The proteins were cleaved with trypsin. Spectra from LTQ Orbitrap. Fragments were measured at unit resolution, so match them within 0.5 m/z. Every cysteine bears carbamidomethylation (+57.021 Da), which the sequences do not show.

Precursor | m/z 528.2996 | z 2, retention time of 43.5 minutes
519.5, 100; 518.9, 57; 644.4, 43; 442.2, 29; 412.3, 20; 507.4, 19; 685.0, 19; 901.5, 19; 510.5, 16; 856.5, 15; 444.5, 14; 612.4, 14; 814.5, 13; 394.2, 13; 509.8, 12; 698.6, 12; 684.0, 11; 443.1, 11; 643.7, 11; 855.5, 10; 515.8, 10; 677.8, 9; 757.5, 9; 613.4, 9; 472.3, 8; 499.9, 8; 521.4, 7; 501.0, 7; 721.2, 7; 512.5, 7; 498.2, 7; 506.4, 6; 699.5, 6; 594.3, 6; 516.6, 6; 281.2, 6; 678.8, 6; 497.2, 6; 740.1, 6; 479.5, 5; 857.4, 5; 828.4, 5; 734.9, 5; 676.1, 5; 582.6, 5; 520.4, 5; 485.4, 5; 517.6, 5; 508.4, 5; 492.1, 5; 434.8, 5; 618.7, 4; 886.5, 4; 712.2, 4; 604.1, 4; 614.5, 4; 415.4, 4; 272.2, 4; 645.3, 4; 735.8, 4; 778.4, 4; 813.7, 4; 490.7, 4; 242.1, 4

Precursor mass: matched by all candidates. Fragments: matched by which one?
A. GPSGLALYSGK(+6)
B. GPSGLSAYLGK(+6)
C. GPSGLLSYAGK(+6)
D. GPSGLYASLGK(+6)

C, namely GPSGLLSYAGK(+6).

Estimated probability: 90%
Assignments: parent-H2O++ 519.5, y6 644.4, b5 412.3, b6-H2O 507.4, y9 901.5, b7 612.4, y8 814.5, b5-H2O 394.2, y7 757.5, y10++ 499.9, b7-H2O 594.3, y3 281.2, b9-H2O 828.4, b6-H2O 13C 508.4, y6 13C 645.3, b3 242.1